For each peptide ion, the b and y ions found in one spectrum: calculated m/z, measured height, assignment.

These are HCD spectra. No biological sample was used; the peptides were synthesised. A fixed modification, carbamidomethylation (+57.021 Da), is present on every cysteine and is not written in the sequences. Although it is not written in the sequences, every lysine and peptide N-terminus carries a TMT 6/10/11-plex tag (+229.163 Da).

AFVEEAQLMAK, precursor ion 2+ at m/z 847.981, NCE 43
<pre>
(301.2073, 100) b1+
(376.2757, 45) y1+
(447.3128, 40) y2+
(448.2757, 90) b2+
(547.3442, 41) b3+
(578.3533, 25) y3+
(676.3867, 45) b4+
(691.4374, 17) y4+
(805.4293, 46) b5+
(819.4960, 5) y5+
(876.4664, 25) b6+
(890.5331, 8) y6+
(1004.5250, 26) b7+
(1019.5757, 4) y7+
(1117.6091, 7) b8+
(1148.6183, 3) y8+
(1247.6866, 2) y9+
(1248.6495, 3) b9+
(1394.7551, 1) y10+
</pre>

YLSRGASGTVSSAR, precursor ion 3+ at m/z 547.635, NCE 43
<pre>
(175.1190, 100) y1+
(246.1561, 9) y2+
(333.1881, 11) y3+
(375.2290, 16) b4++
(393.2336, 42) b1+
(403.7397, 3) b5++
(420.2201, 46) y4+
(439.2583, 3) b6++
(482.7743, 3) b7++
(506.3176, 31) b2+
(511.2850, 11) b8++
(519.2885, 27) y5+
(524.7783, 4) y11++
(561.8089, 51) b9++
(568.2944, 6) y12++
(593.3496, 19) b3+
(611.3431, 22) b10++
(620.3362, 13) y6+
(624.8364, 12) y13++
(654.8591, 22) b11++
(677.3577, 29) y7+
(698.3751, 13) b12++
(733.8937, 15) b13++
(764.3897, 32) y8+
(835.4268, 9) y9+
(892.4483, 30) y10+
(1021.5628, 1) b8+
(1122.6105, 3) b9+
</pre>

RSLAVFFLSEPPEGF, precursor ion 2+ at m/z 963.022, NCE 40
<pre>
(166.0863, 12) y1+
(223.1077, 5) y2+
(352.1503, 5) y3+
(386.2713, 10) b1+
(449.2031, 55) y4+
(473.3033, 2) b2+
(525.8185, 35) b7++
(546.2559, 100) y5+
(582.3605, 13) b8++
(586.3874, 3) b3+
(625.8766, 8) b9++
(657.4245, 9) b4+
(690.3979, 5) b10++
(738.9243, 2) b11++
(756.4929, 14) b5+
(903.5613, 21) b6+
(1050.6298, 18) b7+
(1163.7139, 5) b8+
(1250.7458, 5) b9+
(1379.7885, 12) b10+
</pre>

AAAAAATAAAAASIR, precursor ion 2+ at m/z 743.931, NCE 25
<pre>
(175.1190, 69) y1+
(301.2073, 100) b1+
(372.2444, 76) b2+
(375.2350, 8) y3+
(416.2378, 10) y9++
(443.2816, 89) b3+
(446.2722, 7) y4+
(514.3187, 90) b4+
(517.3093, 16) y5+
(585.3558, 67) b5+
(588.3464, 13) y6+
(656.3929, 54) b6+
(659.3835, 31) y7+
(730.4206, 36) y8+
(757.4406, 40) b7+
(828.4777, 30) b8+
(831.4683, 63) y9+
(899.5148, 24) b9+
(902.5054, 70) y10+
(970.5519, 24) b10+
(973.5425, 77) y11+
(1041.5890, 20) b11+
(1044.5796, 80) y12+
(1112.6261, 20) b12+
(1115.6167, 66) y13+
(1186.6538, 84) y14+
(1199.6582, 9) b13+
</pre>

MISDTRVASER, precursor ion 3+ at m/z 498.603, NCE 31
<pre>
(175.1190, 7) y1+
(361.2107, 2) b1+
(409.7276, 100) y7++
(462.2307, 2) y4+
(467.2549, 1) b6++
(474.2948, 2) b2+
(561.2991, 3) y5+
(660.3450, 4) b10++
(676.3537, 35) b4+
</pre>

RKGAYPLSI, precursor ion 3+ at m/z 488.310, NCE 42
<pre>
(132.1019, 52) y1+
(193.6393, 1) b1++
(219.1339, 47) y2+
(372.2682, 1) b2++
(386.2713, 4) b1+
(400.7790, 10) b3++
(429.2708, 3) y4+
(436.2975, 53) b4++
(517.8292, 100) b5++
(566.3556, 46) b6++
(622.8976, 11) b7++
(666.4136, 3) b8++
(871.5878, 1) b4+
(1034.6511, 3) b5+
</pre>

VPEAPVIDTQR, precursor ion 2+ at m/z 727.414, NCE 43
<pre>
(175.1190, 50) y1+
(303.1775, 11) y2+
(329.2386, 86) b1+
(404.2252, 100) y3+
(414.7323, 1) y7++
(519.2521, 9) y4+
(555.3340, 19) b3+
(626.3711, 28) b4+
(632.3362, 7) y5+
(731.4046, 2) y6+
(822.4922, 7) b6+
(828.4574, 14) y7+
(899.4945, 18) y8+
(1028.5371, 3) y9+
(1050.6033, 2) b8+
(1125.5898, 29) y10+
</pre>

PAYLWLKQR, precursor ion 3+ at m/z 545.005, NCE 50
<pre>
(175.1190, 74) y1+
(303.1775, 11) y2+
(327.2230, 6) b1+
(387.2634, 5) y4++
(398.2601, 100) b2+
(480.3030, 2) y5++
(561.3234, 94) b3+
(674.4075, 38) b4+
(773.5195, 9) y4+
(860.4868, 7) b5+
(959.5988, 12) y5+
(1072.6829, 7) y6+
(1306.7833, 5) y8+
</pre>